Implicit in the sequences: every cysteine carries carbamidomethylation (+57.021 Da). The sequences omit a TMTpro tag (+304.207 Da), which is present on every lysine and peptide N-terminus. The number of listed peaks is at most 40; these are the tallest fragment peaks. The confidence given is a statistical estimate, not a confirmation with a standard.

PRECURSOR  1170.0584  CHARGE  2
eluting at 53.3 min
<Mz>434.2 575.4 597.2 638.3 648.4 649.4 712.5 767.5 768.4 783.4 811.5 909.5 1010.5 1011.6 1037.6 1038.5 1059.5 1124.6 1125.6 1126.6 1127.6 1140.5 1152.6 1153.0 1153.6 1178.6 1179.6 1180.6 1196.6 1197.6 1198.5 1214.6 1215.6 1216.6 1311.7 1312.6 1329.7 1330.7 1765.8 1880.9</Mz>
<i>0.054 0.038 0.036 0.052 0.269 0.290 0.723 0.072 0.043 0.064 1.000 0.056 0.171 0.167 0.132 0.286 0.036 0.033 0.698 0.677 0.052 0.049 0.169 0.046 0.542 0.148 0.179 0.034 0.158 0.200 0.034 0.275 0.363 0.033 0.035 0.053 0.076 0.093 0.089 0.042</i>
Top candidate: AYVEGADDPNAELDDRER
Conf.: probable
Competing matches: none close
Error: +1.1 ppm
Matched intensity: 25%
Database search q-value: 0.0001
Organism: Streptomyces formicae
Observed mass: 2338.102 Da
Residues the ladder does not order: A1-V3, G5-D7, P9-D14, D15-R18
Assigned peaks:
575.4 → y4
1214.6 → y10
1329.7 → y11
638.3 → b3
767.5 → b4
1010.5 → b7
1125.6 → b8
1196.6 → y10-H2O
1197.6 → y10-NH3
1311.7 → y11-H2O
1312.6 → y11-NH3
768.4 → b4+i
1198.5 → y10-NH3+i

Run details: Sample: Streptomyces formicae. The sample: material: whole-cell biomass; medium: SFM agar; time: 5 days growth. The enzyme used for digestion was trypsin. Fragment spectra were generated by CID and measured on Orbitrap Eclipse. The fragment scans are low resolution (about ±0.5 m/z).